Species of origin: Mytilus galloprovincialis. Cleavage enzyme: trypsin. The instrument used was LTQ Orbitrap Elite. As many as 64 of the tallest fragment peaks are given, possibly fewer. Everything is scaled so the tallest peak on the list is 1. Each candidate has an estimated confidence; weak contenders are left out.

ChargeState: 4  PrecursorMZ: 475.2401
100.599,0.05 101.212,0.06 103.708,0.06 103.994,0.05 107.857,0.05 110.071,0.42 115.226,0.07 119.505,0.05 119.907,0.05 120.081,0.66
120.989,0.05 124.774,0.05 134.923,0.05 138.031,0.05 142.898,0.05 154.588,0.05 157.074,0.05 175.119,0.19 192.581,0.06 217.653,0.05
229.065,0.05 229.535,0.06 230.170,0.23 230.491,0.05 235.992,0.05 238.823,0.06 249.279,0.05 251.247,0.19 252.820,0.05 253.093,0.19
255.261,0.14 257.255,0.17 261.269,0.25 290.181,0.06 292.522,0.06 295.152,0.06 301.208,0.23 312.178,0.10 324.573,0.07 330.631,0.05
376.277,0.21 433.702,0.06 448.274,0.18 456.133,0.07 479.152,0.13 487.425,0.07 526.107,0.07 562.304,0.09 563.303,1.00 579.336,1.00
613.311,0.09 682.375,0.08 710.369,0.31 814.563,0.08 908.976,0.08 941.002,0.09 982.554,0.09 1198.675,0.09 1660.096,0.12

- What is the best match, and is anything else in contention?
  (tmt)-AFDFIEDHDPGIHR
ID confidence: 99%
Other possibilities: none

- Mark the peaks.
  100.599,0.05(?) 101.212,0.06(?) 103.708,0.06(?) 103.994,0.05(?) 107.857,0.05(?) 110.071,0.42(imm(H)) 115.226,0.07(?) 119.505,0.05(?) 119.907,0.05(?) 120.081,0.66(imm(F))
120.989,0.05(?) 124.774,0.05(?) 134.923,0.05(?) 138.031,0.05(?) 142.898,0.05(?) 154.588,0.05(?) 157.074,0.05(?) 175.119,0.19(y1) 192.581,0.06(?) 217.653,0.05(?)
229.065,0.05(?) 229.535,0.06(?) 230.170,0.23(tag ion) 230.491,0.05(?) 235.992,0.05(?) 238.823,0.06(?) 249.279,0.05(?) 251.247,0.19(?) 252.820,0.05(?) 253.093,0.19(internal DH)
255.261,0.14(?) 257.255,0.17(?) 261.269,0.25(?) 290.181,0.06(?) 292.522,0.06(?) 295.152,0.06(y2-NH3) 301.208,0.23(b1) 312.178,0.10(y2) 324.573,0.07(?) 330.631,0.05(?)
376.277,0.21(?) 433.702,0.06(?) 448.274,0.18(b2) 456.133,0.07(?) 479.152,0.13(?) 487.425,0.07(?) 526.107,0.07(?) 562.304,0.09(y5-NH3) 563.303,1.00(b3) 579.336,1.00(y5)
613.311,0.09(?) 682.375,0.08(a4) 710.369,0.31(b4) 814.563,0.08(?) 908.976,0.08(?) 941.002,0.09(?) 982.554,0.09(?) 1198.675,0.09(?) 1660.096,0.12(?)

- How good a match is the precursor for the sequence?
  We calculate m/z 475.2403, so the error is -0.5 ppm.